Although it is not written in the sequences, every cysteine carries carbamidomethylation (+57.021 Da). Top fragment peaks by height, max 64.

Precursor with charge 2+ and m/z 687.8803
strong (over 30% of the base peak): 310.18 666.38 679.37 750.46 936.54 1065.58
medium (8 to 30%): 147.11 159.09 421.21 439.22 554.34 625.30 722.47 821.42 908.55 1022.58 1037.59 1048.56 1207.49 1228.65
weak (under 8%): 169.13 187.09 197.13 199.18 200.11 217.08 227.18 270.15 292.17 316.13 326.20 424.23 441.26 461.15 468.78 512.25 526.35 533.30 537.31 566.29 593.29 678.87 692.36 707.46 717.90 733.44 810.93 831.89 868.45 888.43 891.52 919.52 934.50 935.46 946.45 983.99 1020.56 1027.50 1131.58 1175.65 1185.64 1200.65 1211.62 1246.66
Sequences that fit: {"(carb)-RLQLPVWEYK": "85%"}
PTMs: carbamylation on the N-terminus; Formula: C65H99N17O16; Theoretical neutral mass: 1373.7456 Da; Intensity explained: 81%; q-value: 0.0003; Precursor neutral mass: 1373.746 Da
Peak assignments: 147.11 y1+ +K; 310.18 y2+ +Y; 439.22 y3+ +E; 625.30 y4+ +W; 821.42 y6+ +PV; 934.50 y7+ +L; 1175.65 y9+ +LQ; 200.11 b1+ +(carb)-R; 441.26 b3+ +LQ; 554.34 b4+ +L; 326.20 b5++ +P; 750.46 b6+ +V; 936.54 b7+ +W; 468.78 b7++; 1065.58 b8+ +E; 533.30 b8++; 1228.65 b9+ +Y; 292.17 y2-H2O+; 421.21 y3-H2O+; 424.23 b3-NH3+; 537.31 b4-NH3+; 733.44 b6-NH3+; 919.52 b7-NH3+; 1048.56 b8-NH3+; 1211.62 b9-NH3+; 526.35 a4+; 722.47 a6+; 908.55 a7+; 1037.59 a8+; 1200.65 a9+; 678.87 precursor-H2O++; 679.37 precursor-NH3++; 169.13 int(PV-CO); 197.13 int(PV); 316.13 int(WE); 512.25 int(PVWE); 159.09 imm W

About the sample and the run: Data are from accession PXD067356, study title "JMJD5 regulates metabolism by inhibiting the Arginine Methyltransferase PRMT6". Species in the dataset: Homo sapiens and Mus musculus. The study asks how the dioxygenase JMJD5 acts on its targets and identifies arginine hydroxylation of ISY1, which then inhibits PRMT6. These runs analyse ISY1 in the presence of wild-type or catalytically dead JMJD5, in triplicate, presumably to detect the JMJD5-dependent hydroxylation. Sample conditions: genotype: JMJD5 catalytically dead mutant. Digestion: trypsin. Acquired on Orbitrap Fusion Lumos with HCD.